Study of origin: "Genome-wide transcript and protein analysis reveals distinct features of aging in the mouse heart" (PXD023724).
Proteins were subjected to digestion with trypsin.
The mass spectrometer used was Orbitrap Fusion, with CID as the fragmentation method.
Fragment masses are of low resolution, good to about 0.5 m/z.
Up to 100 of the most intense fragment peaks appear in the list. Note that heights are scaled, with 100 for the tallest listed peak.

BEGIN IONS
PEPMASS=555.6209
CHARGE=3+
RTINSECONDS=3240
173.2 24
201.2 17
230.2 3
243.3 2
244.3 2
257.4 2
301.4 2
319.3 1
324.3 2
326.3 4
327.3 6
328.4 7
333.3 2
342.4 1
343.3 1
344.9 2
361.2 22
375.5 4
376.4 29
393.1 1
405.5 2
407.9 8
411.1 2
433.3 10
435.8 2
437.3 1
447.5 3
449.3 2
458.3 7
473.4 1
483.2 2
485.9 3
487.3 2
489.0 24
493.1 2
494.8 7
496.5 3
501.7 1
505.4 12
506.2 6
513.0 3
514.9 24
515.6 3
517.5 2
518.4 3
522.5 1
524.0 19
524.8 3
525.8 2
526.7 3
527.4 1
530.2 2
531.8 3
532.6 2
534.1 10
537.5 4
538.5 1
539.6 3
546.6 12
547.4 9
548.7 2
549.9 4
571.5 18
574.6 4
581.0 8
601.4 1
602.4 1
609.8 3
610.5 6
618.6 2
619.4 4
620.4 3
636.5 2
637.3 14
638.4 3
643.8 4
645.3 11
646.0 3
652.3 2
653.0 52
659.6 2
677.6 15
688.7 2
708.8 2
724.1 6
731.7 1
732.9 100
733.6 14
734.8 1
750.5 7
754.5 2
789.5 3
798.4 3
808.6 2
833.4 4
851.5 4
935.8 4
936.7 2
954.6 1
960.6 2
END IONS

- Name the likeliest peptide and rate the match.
  SLC(cam)YIITHGDEK(tmt) - confident

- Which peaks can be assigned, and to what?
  {"173.2": "a2", "201.2": "b2", "361.2": "b3", "376.4": "y1", "458.3": "y6++", "505.4": "y2", "571.5": "y8++", "581.0": "b10++", "619.4": "b5-H2O", "637.3": "b5", "638.4": "b5 iso1", "645.3": "b11++", "653.0": "y9++", "677.6": "y4", "732.9": "y10++", "750.5": "b6", "789.5": "y11++", "851.5": "b7"}